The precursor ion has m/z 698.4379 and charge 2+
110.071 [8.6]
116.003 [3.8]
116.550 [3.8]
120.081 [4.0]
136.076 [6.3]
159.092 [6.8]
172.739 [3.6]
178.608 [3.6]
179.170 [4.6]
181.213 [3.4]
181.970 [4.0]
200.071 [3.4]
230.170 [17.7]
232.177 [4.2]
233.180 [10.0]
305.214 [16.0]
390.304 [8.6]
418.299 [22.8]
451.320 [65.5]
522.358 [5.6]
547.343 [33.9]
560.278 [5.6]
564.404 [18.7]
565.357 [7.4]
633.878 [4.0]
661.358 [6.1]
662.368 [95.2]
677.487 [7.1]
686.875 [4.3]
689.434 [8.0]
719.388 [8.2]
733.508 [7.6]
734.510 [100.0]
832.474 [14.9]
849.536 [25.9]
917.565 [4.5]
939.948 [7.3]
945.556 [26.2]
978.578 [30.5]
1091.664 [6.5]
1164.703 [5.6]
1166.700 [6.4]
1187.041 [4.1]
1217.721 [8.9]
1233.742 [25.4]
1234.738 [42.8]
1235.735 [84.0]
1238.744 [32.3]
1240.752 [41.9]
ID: [+304.2071]-LEDLGLK[+304.2071]
Probability: 70%
Not ruled out: [+304.2071]-LEDGLLK[+304.2071] (prob. 25%)
Two adjacent residues could be the other way round.
Peak annotations (best match):
  305.214 intact tag
  390.304 a1
  418.299 b1
  451.320 y1
  547.343 b2
  564.404 y2
  662.368 b3
  689.434 parent-H2O(2+)
  734.510 y4
  832.474 b5
  849.536 y5
  917.565 a6
  945.556 b6
  978.578 y6

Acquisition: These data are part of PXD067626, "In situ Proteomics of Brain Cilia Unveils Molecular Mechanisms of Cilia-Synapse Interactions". Origin (species): Mus musculus. Conditions of this sample: extract: streptavidin-enriched biotinylated proteins. enzyme=trypsin. Fragmentation: HCD.